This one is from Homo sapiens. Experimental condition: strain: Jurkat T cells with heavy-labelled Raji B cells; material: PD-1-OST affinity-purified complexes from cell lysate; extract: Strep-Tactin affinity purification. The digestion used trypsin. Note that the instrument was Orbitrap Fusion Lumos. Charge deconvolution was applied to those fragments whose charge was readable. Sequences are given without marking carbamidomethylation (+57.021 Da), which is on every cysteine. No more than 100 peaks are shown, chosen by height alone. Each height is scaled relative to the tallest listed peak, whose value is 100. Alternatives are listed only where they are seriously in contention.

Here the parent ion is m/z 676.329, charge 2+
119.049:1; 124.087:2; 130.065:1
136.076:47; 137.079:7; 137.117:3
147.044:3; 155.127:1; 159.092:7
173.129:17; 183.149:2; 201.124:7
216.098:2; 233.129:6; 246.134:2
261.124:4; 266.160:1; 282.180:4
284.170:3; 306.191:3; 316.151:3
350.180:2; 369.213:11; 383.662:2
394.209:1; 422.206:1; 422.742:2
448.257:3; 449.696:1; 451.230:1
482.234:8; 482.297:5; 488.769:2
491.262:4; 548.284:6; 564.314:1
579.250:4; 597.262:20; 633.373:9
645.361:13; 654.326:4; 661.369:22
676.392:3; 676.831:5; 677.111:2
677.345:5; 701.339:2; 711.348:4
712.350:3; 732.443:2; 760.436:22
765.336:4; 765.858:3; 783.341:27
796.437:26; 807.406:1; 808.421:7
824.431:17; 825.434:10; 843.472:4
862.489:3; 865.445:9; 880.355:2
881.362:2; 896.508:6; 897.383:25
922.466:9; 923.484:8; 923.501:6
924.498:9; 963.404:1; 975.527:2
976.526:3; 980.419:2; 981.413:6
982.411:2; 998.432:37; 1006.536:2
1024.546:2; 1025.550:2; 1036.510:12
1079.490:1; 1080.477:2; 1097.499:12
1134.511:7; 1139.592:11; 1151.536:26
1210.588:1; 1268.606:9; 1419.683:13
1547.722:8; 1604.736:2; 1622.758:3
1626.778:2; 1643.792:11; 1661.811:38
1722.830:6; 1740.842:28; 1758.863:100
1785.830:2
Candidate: SLDNGGYYISPR(+10)
Est. probability: 0.99
Molecular formula: C53[13C]6H88N12[15N]4O20
Species: Homo sapiens
Precursor neutral mass: 1350.643 Da
Identified fragments:
136.076,imm Y
137.079,imm Y M+1
173.129,a2
201.124,b2
282.180,y2
316.151,b3
369.213,y3
482.297,y4
645.361,y5
808.421,y6
865.445,y7
922.466,y8
1036.510,y9
1134.511,y10-NH3
1151.536,y10